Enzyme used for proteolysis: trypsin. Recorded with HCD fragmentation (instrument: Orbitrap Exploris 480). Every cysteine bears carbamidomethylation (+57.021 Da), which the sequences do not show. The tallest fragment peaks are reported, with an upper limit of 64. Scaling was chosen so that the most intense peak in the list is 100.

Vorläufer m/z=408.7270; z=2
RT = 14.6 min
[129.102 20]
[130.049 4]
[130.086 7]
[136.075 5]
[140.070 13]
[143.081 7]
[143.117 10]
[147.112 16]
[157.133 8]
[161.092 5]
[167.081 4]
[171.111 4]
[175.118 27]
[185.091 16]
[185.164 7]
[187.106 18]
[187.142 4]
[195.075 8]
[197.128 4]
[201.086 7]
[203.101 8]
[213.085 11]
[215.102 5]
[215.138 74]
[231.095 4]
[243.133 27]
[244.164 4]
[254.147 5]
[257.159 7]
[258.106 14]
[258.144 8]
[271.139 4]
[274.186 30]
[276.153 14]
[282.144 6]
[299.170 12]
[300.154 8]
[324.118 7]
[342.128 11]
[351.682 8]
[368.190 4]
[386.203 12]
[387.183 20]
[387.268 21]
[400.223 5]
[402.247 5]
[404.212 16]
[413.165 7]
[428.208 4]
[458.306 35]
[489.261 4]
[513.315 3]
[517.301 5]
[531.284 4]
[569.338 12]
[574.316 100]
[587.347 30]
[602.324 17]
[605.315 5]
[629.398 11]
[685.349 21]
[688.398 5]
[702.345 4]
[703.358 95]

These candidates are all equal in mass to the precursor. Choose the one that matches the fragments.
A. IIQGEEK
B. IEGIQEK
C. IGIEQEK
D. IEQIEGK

B fits best.

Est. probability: 99%
Labelled peaks: y1-H2O = 129.102; y1-NH3 = 130.086; GI-CO internal = 143.117; y1 = 147.112; GI internal = 171.111; a2 = 215.138; b2 = 243.133; QE internal = 258.106; y2-H2O = 258.144; y2 = 276.153; b3-H2O = 282.144; GIQ internal = 299.170; b3 = 300.154; y3-H2O = 386.203; y3-NH3 = 387.183; y3 = 404.212; y5 = 574.316; y6-H2O = 685.349; y6 = 703.358